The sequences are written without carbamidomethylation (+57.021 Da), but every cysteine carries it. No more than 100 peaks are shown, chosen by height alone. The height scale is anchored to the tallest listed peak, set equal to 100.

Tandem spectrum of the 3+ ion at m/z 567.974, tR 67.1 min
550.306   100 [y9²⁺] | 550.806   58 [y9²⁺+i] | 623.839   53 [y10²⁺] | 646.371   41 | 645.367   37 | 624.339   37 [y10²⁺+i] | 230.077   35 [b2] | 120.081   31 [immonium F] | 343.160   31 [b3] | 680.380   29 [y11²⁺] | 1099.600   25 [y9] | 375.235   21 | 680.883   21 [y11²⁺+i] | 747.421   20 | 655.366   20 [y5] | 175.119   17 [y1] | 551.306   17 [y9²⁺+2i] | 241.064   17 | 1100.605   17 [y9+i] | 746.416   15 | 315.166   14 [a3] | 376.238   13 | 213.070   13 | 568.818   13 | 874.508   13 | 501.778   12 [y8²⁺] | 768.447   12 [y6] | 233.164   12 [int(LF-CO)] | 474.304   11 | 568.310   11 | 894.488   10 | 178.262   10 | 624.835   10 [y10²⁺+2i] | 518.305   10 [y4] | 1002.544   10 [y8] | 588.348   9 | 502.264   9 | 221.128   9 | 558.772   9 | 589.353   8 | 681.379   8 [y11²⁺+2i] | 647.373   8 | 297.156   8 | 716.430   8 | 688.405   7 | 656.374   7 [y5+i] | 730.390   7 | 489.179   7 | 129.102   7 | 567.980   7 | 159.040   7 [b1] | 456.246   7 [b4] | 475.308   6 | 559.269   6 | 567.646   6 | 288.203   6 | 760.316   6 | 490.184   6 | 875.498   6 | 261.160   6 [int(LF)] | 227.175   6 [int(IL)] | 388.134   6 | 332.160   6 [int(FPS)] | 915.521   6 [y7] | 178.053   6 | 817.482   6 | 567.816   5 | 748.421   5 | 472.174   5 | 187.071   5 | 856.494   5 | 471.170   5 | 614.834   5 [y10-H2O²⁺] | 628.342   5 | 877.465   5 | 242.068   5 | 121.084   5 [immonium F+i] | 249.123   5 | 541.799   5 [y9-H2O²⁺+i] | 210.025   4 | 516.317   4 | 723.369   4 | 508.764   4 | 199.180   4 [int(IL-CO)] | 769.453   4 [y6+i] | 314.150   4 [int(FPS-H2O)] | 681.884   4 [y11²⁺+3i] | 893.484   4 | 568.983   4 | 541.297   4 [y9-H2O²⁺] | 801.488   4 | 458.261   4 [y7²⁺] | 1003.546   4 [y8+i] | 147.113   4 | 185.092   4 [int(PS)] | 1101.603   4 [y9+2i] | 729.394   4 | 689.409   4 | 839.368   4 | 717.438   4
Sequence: (carb)-DAILFPSFIHSQKR (tentative, 40%); else (carb)-DALLFPSFIHSQKR (tentative, 40%); else anything else (doubtful, 20%)
Precursor neutral mass: 1700.900 Da

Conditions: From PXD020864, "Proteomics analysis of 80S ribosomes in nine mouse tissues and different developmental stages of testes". This one is from Mus musculus. The sample: material: kidney; time: adult; extract: 80S ribosome (monosome) proteins. The proteins were cleaved with trypsin. Which instrument and fragmentation? Orbitrap Fusion Lumos and HCD.